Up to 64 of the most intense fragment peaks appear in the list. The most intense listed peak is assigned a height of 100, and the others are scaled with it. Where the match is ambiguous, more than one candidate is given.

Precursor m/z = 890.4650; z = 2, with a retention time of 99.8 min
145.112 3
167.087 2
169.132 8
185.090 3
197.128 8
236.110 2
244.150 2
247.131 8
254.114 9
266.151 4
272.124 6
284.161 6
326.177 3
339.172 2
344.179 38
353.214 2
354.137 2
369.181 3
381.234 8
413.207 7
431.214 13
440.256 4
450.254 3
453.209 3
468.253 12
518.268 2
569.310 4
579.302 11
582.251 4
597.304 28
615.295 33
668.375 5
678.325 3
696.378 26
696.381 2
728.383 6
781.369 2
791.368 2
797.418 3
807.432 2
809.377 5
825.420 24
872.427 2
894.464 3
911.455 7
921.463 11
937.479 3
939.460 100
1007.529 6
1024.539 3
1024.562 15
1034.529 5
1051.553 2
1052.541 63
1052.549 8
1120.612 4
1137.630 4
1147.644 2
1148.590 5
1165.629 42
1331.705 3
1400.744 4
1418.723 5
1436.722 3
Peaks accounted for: 247.13 -> y2 +VE, 344.18 -> y3 +P, 431.21 -> y4 +S, 615.30 -> y6 +PS, 728.38 -> y7 +L, 381.23 -> b2 +(+144.10)-VH, 597.30 -> b4 +SE, 696.38 -> b5 +V, 825.42 -> b6 +E, 939.46 -> b7 +N, 1052.55 -> b8 +I, 1165.63 -> b9 +L, 1436.72 -> b12 +PSS, 326.18 -> y3-18, 413.21 -> y4-18, 450.25 -> b3-18, 579.30 -> b4-18, 921.46 -> b7-18, 1034.53 -> b8-18, 518.27 -> b8-17(2+), 1148.59 -> b9-17, 1331.71 -> b11-18, 1418.72 -> b12-18, 1137.63 -> a9, 169.13 -> int PV-28, 185.09 -> int PS, 197.13 -> int PV, 254.11 -> int PSS-18, 266.15 -> int SPV-18, 272.12 -> int PSS, 284.16 -> int SPV, 354.14 -> int HSE, 453.21 -> int HSEV
Ranking: {"(+144.10)-VHSEVENILPSSPVE": "99%"}
Elemental formula: C75[13C]3H126N19[15N]O27 | Neutral mass: 1778.915 Da

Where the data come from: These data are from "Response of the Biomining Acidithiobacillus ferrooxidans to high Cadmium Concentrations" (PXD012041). In terms of species, the sample is from Acidithiobacillus ferrooxidans ATCC 53993. Conditions of this sample: strain: ATCC 53993; material: cells; itraq mix: control (114), adapted to 100 mM CdSO4 (115), 60 min shock in 75 mM CdSO4 (116). Proteolysis was carried out with trypsin. Spectra from TripleTOF 5600.